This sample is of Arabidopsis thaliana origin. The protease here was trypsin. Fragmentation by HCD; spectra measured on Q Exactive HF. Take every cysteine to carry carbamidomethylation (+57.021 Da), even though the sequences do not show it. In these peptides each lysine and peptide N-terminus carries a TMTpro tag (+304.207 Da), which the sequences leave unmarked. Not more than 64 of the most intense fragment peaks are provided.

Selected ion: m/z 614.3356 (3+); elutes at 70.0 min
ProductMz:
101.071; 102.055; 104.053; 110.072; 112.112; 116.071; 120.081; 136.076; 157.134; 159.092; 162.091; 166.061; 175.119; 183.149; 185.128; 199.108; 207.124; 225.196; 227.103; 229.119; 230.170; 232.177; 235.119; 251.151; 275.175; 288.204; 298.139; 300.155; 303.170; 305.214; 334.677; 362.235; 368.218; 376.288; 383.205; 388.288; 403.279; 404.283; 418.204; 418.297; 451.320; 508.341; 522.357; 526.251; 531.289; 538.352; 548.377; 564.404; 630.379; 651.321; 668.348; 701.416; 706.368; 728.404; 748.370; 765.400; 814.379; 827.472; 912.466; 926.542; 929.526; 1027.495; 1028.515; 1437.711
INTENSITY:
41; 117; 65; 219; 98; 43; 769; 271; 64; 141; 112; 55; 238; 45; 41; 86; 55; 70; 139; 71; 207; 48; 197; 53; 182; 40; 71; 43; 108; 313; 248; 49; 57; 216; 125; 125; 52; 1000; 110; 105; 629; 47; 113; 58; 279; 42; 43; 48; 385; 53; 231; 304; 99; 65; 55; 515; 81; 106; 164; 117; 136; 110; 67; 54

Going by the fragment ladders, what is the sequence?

Precursor neutral mass is 1839.985 Da (m/z 614.3356, charge state 3+).

The y ladder begins at 19.018 (water plus a proton) and is read from the C-terminus:
y1 175.119: +156.101 = R
y3 418.204: +243.085 = a mass that would fit D + Q, or E + N, or G + W
y4 531.289: +113.085 = L/I
y5 668.348: +137.059 = H
y6 765.400: +97.052 = P
y7 912.466: +147.066 = F
y8 1027.495: +115.029 = D
y 1437.711: +410.216 = a stretch of undetermined residues
Gap from the last y ion to MH+: 403.28 = V with the terminal +304.21

b series, read from the N-terminus, starting from a proton (1.007):
b1 404.283: +403.276 = V with the terminal +304.21
b3 630.379: +226.096 = a mass that would fit E + P
b4 701.416: +71.037 = A
b6 929.526: +228.110 = a mass that would fit D + L/I, or E + V, or M + P

From b 701.416, y 1027.495 and the neutral mass: 113.09 = L/I

So far the sequence reads V[226.096]ALDFPHL[243.085]R, with masses in place of the unread parts. L stands for leucine or isoleucine, which have the same mass.

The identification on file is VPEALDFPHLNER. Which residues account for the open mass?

The gap of 226.096 is PE, calculated 226.095.
The gap of 243.085 is NE, calculated 243.086.
Total: 1839.980 Da calculated, 1839.985 Da from the precursor.

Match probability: 99%
Identified fragments: 102.055 [E immonium]; 110.072 [H immonium]; 120.081 [F immonium]; 157.134 [int AL-CO]; 175.119 [y1+]; 185.128 [int AL]; 199.108 [int PE-CO]; 207.124 [int PH-CO]; 227.103 [int PE]; 229.119 [int LD]; 235.119 [int PH]; 251.151 [int HL]; 298.139 [int PEA]; 300.155 [int ALD]; 305.214 [whole tag]; 334.677 [y5++]; 376.288 [a1+]; 383.205 [y6++]; 404.283 [b1+]; 418.204 [y3+]; 526.251 [int PEALD]; 531.289 [y4+]; 630.379 [b3+]; 651.321 [y5-NH3+]; 668.348 [y5+]; 701.416 [b4+]; 748.370 [y6-NH3+]; 765.400 [y6+]; 912.466 [y7+]; 929.526 [b6+]; 1027.495 [y8+]; 1437.711 [y12+]